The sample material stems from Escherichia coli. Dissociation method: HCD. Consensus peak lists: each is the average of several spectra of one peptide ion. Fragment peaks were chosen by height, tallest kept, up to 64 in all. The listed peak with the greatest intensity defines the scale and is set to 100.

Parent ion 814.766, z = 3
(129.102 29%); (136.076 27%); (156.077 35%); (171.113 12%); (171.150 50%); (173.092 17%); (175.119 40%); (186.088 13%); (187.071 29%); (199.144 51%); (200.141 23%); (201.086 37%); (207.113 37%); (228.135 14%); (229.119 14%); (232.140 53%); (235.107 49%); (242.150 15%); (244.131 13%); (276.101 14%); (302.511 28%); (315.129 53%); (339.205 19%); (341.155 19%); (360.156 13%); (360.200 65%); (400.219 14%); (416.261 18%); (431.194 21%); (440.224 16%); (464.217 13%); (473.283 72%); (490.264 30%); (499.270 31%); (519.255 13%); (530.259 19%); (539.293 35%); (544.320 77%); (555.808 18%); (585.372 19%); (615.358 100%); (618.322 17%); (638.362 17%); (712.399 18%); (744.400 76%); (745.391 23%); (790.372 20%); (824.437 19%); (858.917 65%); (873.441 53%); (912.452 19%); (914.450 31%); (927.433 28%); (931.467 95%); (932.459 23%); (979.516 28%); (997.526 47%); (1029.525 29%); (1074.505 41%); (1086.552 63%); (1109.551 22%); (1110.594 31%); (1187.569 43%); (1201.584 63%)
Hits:
1. VVINK(carb)DTTTIIDGVGEEAAIQGR	fairly high
2. (carb)-VVINKDTTTIIDGVGEEAAIQGR	very low
The site of the modification is ambiguous.
Modifications: carbamylation on K5
Elemental formula: C103H176N30O38
Theoretical neutral mass: 2441.2762 Da
Share of listed intensity explained: 52%
Bond coverage: 13 of 22
Species: Escherichia coli
Order taken from the database: I3-D6, T7-I11, V14-G15
Peak annotations under the best match:
(129.102 29%) (?); (136.076 27%) (?); (156.077 35%) (?); (171.113 12%) (?); (171.150 50%) (a2); (173.092 17%) (int. EA-CO); (175.119 40%) (y1); (186.088 13%) (int. QG); (187.071 29%) (int. GE); (199.144 51%) (b2); (200.141 23%) (int. IN-CO); (201.086 37%) (int. EA); (207.113 37%) (?); (228.135 14%) (int. IN); (229.119 14%) (int. ID); (232.140 53%) (y2); (235.107 49%) (?); (242.150 15%) (int. IQ); (244.131 13%) (?); (276.101 14%) (?); (302.511 28%) (?); (315.129 53%) (?); (339.205 19%) (?); (341.155 19%) (?); (360.156 13%) (?); (360.200 65%) (y3); (400.219 14%) (?); (416.261 18%) (?); (431.194 21%) (?); (440.224 16%) (?); (464.217 13%) (?); (473.283 72%) (y4); (490.264 30%) (?); (499.270 31%) (b9-H2O++); (519.255 13%) (?); (530.259 19%) (?); (539.293 35%) (?); (544.320 77%) (y5); (555.808 18%) (b10-H2O++); (585.372 19%) (?); (615.358 100%) (y6); (618.322 17%) (?); (638.362 17%) (?); (712.399 18%) (b6); (744.400 76%) (y7); (745.391 23%) (y7 isotope); (790.372 20%) (?); (824.437 19%) (?); (858.917 65%) (?); (873.441 53%) (y8); (912.452 19%) (y9-H2O); (914.450 31%) (?); (927.433 28%) (?); (931.467 95%) (?); (932.459 23%) (?); (979.516 28%) (?); (997.526 47%) (b9-H2O); (1029.525 29%) (y10); (1074.505 41%) (?); (1086.552 63%) (y11); (1109.551 22%) (?); (1110.594 31%) (?); (1187.569 43%) (?); (1201.584 63%) (y12)